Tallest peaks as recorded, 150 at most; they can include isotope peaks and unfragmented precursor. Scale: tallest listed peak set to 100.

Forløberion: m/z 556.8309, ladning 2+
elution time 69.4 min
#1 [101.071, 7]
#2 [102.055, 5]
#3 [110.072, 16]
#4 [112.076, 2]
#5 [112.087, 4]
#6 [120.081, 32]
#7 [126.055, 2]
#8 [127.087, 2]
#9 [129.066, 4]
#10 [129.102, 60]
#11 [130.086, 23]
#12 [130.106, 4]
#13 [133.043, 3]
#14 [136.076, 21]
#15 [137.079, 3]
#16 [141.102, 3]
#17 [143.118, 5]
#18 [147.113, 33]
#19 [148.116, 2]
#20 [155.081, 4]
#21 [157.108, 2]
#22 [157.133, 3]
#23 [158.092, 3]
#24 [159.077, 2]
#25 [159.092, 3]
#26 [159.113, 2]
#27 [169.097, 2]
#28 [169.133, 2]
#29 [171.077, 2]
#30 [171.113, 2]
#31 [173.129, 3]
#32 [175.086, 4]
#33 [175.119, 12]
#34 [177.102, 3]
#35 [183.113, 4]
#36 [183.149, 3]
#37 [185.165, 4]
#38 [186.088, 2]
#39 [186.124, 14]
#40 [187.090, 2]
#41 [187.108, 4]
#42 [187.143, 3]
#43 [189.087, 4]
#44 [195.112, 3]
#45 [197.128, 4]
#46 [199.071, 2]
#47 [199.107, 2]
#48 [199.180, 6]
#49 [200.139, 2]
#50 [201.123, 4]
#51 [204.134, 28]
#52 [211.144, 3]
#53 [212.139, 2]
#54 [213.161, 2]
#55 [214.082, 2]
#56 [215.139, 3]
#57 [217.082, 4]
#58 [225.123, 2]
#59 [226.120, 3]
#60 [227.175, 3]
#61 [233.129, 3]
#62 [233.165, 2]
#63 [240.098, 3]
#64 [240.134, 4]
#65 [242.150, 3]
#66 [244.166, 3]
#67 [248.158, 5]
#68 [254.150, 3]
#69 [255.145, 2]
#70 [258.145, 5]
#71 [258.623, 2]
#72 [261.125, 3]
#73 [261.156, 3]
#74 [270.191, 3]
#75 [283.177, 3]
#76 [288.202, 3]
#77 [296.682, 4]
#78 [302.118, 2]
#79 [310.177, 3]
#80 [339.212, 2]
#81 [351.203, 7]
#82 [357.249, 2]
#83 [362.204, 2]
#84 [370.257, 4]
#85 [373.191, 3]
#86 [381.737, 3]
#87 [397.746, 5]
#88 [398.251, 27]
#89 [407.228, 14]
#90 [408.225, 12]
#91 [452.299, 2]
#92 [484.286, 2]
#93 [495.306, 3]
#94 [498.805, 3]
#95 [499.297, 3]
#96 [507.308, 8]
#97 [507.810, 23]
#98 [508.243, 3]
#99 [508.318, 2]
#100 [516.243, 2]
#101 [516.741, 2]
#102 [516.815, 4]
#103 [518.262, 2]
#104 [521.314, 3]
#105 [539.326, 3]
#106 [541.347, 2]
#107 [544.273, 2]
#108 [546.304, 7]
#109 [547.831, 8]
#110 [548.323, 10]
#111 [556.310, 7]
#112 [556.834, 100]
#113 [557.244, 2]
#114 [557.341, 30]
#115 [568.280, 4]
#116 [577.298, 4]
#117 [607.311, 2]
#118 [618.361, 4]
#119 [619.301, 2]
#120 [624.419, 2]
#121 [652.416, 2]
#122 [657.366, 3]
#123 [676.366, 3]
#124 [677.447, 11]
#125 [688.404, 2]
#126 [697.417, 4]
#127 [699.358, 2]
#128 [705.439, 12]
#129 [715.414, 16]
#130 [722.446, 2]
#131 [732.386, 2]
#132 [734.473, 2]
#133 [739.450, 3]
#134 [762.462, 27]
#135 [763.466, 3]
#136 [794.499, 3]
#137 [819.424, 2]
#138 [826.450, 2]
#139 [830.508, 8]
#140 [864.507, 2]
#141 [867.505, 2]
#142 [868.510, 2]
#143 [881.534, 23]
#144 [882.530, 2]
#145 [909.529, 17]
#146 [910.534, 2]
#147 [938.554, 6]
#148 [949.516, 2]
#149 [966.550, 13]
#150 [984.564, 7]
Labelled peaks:
m/z 147.113: y1 +K
m/z 204.134: y2 +G
m/z 351.203: y3 +F
m/z 408.225: y4 +G
m/z 261.156: y5++ +L
m/z 618.361: y6 +P
m/z 715.414: y7 +P
m/z 270.191: b2 +RI
m/z 398.251: b3 +Q
m/z 495.306: b4 +P
m/z 296.682: b5++ +P
m/z 705.439: b6 +L
m/z 762.462: b7 +G
m/z 381.737: b7++
m/z 909.529: b8 +F
m/z 966.550: b9 +G
m/z 129.102: y1-H2O
m/z 130.086: y1-NH3
m/z 186.124: y2-H2O
m/z 187.108: y2-NH3
m/z 826.450: y8-NH3
m/z 370.257: a3
m/z 677.447: a6
m/z 881.534: a8
m/z 938.554: a9
m/z 547.831: precursor-H2O++
m/z 548.323: precursor-NH3++
m/z 556.834: precursor++
m/z 101.071: immonium Q
m/z 112.087: immonium R-NH3
m/z 120.081: immonium F
m/z 130.106: y1-H2O isotope
m/z 148.116: y1 isotope
m/z 763.466: b7 isotope
m/z 882.530: a8 isotope
m/z 910.534: b8 isotope
Candidate: RIQPPLGFGK
P(correct): 99%
Modified residues: none; Explained intensity: 55%; Backbone bonds with an ion: 8 of 9; Precursor neutral mass: 1111.647 Da

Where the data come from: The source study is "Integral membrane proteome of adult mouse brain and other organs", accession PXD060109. Source organism: Mus musculus. Experimental condition: genotype: wild type; material: skeletal muscle; extract: integral membrane fraction (carbonate-extracted); time: adult. The protease used was trypsin.